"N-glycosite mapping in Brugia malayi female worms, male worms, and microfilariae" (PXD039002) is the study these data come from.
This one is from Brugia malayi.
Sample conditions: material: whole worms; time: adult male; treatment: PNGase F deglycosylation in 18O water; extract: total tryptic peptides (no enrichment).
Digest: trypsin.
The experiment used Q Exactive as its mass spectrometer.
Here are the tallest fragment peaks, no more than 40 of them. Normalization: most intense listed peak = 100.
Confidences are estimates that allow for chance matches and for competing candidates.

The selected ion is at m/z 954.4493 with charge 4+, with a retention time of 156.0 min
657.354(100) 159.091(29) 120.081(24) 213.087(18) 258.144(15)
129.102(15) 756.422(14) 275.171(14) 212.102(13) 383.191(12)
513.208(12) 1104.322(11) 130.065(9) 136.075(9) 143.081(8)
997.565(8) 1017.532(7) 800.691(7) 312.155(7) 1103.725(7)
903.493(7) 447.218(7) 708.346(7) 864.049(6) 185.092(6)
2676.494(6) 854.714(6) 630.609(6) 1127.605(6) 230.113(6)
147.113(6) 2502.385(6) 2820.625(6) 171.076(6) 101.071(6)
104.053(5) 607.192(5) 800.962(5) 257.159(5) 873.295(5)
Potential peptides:
1. AASIKPDVTLMNDEDIANQEEDPDWNFVPLGDQK, probable
Molecular formula: C165H252N42O60S | Precursor mass error: +0.0 ppm | Matched intensity: 76% | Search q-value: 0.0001 | Protein match: BMA-IMB-3, isoform e (Bma-imb-3, A0A1P6BWR2) | Residues the ladder does not order: I4-M11, N12-D22, P23-W25, P29-L30, G31-D32
Annotation: imm. Q at 101.071 | imm. M at 104.053 | imm. F at 120.081 | y1-H2O at 129.102 | b2 at 143.081 | y1 at 147.113 | imm. W at 159.091 | PD-CO internal at 185.092 | b3-H2O at 212.102 | PD internal at 213.087 | b3 at 230.113 | y2-H2O at 257.159 | y2-NH3 at 258.144 | y2 at 275.171 | PDV internal at 312.155 | PLGD internal at 383.191 | y4 at 447.218 | PDWN internal at 513.208 | y6 at 657.354 | y12^2+ at 708.346 | y7 at 756.422 | y8 at 903.493 | y9 at 1017.532 | b11 at 1127.605